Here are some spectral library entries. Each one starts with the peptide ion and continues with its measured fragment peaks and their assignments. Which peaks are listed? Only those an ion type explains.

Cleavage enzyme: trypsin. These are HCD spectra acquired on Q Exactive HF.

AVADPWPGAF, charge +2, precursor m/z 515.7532
120.081 [95] = imm F
127.087 [6] = internal PG-CO
143.118 [100] = a2
155.082 [42] = internal PG
159.092 [12] = imm W
166.086 [82] = y1
171.113 [51] = b2
213.086 [6] = internal DP
226.119 [57] = internal PGA
237.124 [21] = y2
242.150 [12] = b3
256.143 [28] = internal PW-CO
284.142 [38] = internal PW
294.145 [6] = y3
357.180 [6] = b4
391.198 [75] = y4
399.167 [5] = internal DPW
438.214 [5] = internal PWPG
640.309 [11] = b6
Confidence: very high

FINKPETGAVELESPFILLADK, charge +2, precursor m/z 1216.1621
120.081 [22] = imm F
129.103 [50] = y1-H2O
130.087 [5] = y1-NH3
147.113 [13] = y1
217.134 [7] = internal PF-CO
227.175 [6] = internal IL
228.134 [6] = internal IN
233.165 [61] = a2
243.145 [100] = internal NK
245.130 [12] = internal PF
261.160 [42] = b2
262.138 [17] = y2
328.150 [7] = internal PET
332.161 [5] = internal SPF
333.177 [27] = y3
356.229 [6] = internal INK
358.214 [11] = internal PFI
375.203 [34] = b3
446.261 [29] = y4
471.299 [7] = internal PFIL
486.272 [7] = b4-NH3
503.298 [10] = b4
555.278 [8] = internal PETGAV
559.345 [30] = y5
600.353 [5] = b5
672.431 [8] = y6
729.397 [7] = b6
812.423 [5] = b7-H2O
830.440 [5] = b7
880.446 [5] = b16++
916.551 [27] = y8
958.501 [6] = b9
965.013 [5] = y18++
1003.587 [18] = y9
1029.064 [9] = y19++
1057.570 [7] = b10
1132.625 [10] = y10
1186.613 [7] = b11
1245.714 [10] = y11
1374.755 [12] = y12
1428.737 [6] = b13
1473.825 [7] = y13
1515.772 [6] = b14
1601.876 [7] = y15
1702.920 [4] = y16
1929.032 [23] = y18
Confidence: very high

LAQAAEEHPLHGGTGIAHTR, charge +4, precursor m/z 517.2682
101.071 [57] = imm Q
110.072 [100] = imm H
157.134 [39] = a2
158.092 [15] = y1-NH3
175.119 [40] = y1
185.128 [23] = b2
276.166 [23] = y2
413.224 [15] = y3
484.262 [29] = y4
503.761 [41] = y10++
608.831 [23] = y12++
619.300 [16] = b12-NH3++
654.371 [15] = y6
869.458 [48] = y9
877.442 [17] = y17++
1216.641 [13] = y12
Confidence: very high

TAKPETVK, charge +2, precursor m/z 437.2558
129.102 [100] = y1-H2O
130.087 [13] = y1-NH3
145.097 [27] = a2
147.113 [19] = y1
173.092 [10] = b2
246.181 [4] = y2
347.229 [9] = y3
351.214 [8] = y6++
555.317 [8] = y5-H2O
573.324 [52] = y5
628.333 [4] = b6
701.421 [13] = y6
Confidence: very high

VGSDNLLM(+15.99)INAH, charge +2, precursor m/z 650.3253
110.072 [66] = imm H
129.103 [70] = a2
156.077 [100] = y1
157.098 [39] = b2
227.116 [35] = y2
244.131 [11] = b3
317.111 [12] = internal SDN
341.156 [48] = y3
359.161 [14] = b4
375.172 [12] = internal M(+15.99)IN
446.208 [14] = internal M(+15.99)INA
454.243 [39] = y4
456.173 [27] = b5-NH3
537.279 [30] = y5-CH4SO
601.276 [41] = y5
714.364 [62] = y6
Confidence: very high